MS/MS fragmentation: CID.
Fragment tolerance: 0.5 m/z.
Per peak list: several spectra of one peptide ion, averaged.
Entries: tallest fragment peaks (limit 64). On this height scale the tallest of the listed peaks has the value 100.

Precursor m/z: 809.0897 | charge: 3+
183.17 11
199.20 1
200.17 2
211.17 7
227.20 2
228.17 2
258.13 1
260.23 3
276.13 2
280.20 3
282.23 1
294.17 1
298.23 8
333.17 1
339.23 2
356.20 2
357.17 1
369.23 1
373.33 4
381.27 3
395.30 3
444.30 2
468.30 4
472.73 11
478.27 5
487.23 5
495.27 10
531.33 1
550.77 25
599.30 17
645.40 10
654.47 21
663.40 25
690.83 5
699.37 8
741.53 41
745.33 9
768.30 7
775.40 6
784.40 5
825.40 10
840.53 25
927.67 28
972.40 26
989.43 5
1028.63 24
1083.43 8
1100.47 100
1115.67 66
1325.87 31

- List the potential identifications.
  1. NLQHC(cam)DGFQPISTSVSPLALIK (very high)

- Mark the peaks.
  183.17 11 unassigned
199.20 1 unassigned
200.17 2 a2
211.17 7 b2-NH3
227.20 2 unassigned
228.17 2 unassigned
258.13 1 unassigned
260.23 3 y2
276.13 2 unassigned
280.20 3 unassigned
282.23 1 unassigned
294.17 1 unassigned
298.23 8 unassigned
333.17 1 unassigned
339.23 2 b3-NH3
356.20 2 b3
357.17 1 unassigned
369.23 1 unassigned
373.33 4 y3
381.27 3 unassigned
395.30 3 unassigned
444.30 2 y4
468.30 4 unassigned
472.73 11 unassigned
478.27 5 unassigned
487.23 5 unassigned
495.27 10 unassigned
531.33 1 unassigned
550.77 25 b9^2
599.30 17 b10^2
645.40 10 unassigned
654.47 21 y6
663.40 25 y13^2
690.83 5 unassigned
699.37 8 b12^2
741.53 41 y7
745.33 9 unassigned
768.30 7 b6
775.40 6 unassigned
784.40 5 b14-H2O^2
825.40 10 b7
840.53 25 y8
927.67 28 y9
972.40 26 b8
989.43 5 unassigned
1028.63 24 y10
1083.43 8 b9-NH3 or b20^2
1100.47 100 b9
1115.67 66 y11
1325.87 31 y13

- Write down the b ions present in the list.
  b3, b6, b7, b8, b9, b10 and b12.

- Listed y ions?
  y2, y3, y4, y6, y7, y8, y9, y10, y11 and y13.

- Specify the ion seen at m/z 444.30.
  At m/z 444.30 the ion is y4, which denotes the last 4 residues (ALIK), charge 1+.